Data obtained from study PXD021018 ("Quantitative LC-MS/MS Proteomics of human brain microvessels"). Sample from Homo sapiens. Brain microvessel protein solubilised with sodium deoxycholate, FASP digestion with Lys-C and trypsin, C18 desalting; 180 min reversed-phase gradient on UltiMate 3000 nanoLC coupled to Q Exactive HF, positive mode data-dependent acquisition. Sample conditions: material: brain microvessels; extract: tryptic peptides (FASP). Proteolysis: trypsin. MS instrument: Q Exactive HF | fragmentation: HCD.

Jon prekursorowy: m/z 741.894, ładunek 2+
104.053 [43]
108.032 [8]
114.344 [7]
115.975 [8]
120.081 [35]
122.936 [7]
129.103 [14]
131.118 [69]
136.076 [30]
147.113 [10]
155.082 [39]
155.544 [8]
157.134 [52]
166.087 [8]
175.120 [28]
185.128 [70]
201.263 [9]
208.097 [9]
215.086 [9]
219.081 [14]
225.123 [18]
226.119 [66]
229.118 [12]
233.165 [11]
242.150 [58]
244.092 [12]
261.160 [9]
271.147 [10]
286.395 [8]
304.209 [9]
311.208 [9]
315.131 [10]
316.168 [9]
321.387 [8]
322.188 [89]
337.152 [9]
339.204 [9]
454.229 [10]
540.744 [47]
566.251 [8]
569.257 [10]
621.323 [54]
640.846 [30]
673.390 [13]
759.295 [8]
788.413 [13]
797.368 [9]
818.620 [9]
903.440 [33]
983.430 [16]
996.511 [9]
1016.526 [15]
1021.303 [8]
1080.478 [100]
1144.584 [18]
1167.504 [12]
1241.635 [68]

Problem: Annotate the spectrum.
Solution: {"147.11": "y1", "673.39": "y6", "788.41": "y7", "903.44": "y8", "1016.53": "y9", "1144.58": "y11", "1241.64": "y12", "621.32": "y12 2+", "242.15": "b2", "339.20": "b3", "129.10": "y1-H2O", "225.12": "b2-NH3", "311.21": "a3", "226.12": "PGA internal", "454.23": "PGALD internal", "569.26": "PGALDD internal"}

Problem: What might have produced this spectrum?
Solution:
1) LQPGALDDVENLAK (prob. 99%)